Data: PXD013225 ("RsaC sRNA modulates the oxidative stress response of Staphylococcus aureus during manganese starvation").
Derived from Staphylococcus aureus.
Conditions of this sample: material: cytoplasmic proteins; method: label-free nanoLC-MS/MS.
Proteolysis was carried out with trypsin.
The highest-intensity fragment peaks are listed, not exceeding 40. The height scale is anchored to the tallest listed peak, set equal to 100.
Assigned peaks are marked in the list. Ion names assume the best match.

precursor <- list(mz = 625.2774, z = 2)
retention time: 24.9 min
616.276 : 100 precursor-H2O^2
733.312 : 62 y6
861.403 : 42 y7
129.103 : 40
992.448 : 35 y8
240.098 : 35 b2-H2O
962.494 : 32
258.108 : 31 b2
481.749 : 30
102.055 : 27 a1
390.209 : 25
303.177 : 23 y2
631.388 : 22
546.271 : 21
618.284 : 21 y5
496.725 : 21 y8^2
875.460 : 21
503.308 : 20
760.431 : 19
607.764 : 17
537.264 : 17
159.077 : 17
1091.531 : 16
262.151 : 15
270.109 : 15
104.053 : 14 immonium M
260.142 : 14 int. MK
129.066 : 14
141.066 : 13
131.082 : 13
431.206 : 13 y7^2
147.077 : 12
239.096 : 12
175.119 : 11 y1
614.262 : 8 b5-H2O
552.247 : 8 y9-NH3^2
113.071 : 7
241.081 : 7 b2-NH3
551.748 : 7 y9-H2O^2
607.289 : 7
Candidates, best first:
1) EQMKDDAEQR, probability 0.99
Molecular formula: C48H80N16O21S
Precursor error: -0.2 ppm
Bonds covered: 6 of 9
Precursor neutral mass: 1248.540 Da
Residues whose order the peaks leave open: E1-Q2, D6-E8
Probably mixed in: GTESDEKIQSR, charge 2, m/z 625.30; its peaks: 159.077 b2, 262.151 y2, 390.209 y3, 631.388 y5, 760.431 y6, 875.460 y7, 962.494 y8, 1091.531 y9